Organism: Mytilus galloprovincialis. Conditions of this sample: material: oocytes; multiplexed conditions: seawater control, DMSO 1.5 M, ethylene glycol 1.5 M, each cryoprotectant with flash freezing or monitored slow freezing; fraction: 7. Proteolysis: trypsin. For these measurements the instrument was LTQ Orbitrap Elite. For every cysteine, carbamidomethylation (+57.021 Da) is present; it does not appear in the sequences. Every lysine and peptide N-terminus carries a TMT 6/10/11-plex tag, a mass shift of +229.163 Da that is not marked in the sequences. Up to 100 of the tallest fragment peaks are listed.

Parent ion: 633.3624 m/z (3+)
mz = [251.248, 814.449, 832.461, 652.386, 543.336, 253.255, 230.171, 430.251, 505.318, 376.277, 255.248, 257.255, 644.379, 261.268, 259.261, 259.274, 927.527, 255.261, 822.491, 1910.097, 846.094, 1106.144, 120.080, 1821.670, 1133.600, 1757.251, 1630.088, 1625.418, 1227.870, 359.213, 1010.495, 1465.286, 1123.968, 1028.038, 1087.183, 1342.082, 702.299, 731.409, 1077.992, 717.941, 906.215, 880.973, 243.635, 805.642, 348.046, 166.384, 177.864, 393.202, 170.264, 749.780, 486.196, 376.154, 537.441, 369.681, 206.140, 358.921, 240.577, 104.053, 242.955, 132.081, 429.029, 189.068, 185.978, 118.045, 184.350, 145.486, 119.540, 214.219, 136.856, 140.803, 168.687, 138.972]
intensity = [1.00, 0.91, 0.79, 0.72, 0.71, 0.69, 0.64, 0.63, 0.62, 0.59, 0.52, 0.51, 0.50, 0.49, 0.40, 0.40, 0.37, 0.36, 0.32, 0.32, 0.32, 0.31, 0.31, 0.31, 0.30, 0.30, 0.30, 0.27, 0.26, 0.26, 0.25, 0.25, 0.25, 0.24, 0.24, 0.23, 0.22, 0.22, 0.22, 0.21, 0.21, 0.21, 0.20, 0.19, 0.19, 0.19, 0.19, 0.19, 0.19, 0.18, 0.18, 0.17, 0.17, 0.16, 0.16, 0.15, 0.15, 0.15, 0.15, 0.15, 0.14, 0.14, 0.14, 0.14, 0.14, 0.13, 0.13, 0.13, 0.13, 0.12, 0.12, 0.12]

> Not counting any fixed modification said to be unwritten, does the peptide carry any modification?
Negative.

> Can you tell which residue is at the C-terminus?
Lysine [K].

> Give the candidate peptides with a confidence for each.
EALTTSLMGLFEK (firm)

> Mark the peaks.
814.449 b6-H2O | 832.461 b6 | 652.386 y3 | 543.336 b3 | 230.171 intact tag | 430.251 b2 | 505.318 y2 | 376.277 y1 | 644.379 b4 | 927.527 b7-H2O | 822.491 y5 | 120.080 F immonium | 1133.600 b9 | 359.213 b1 | 104.053 M immonium

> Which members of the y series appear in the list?
y1, y2, y3 and y5.

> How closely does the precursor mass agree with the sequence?
m/z (calc) = 633.3618; error = +0.9 ppm.

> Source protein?
Rab GDP dissociation inhibitor (MGAL_10B006587, A0A8B6BG90), residues 124 to 136.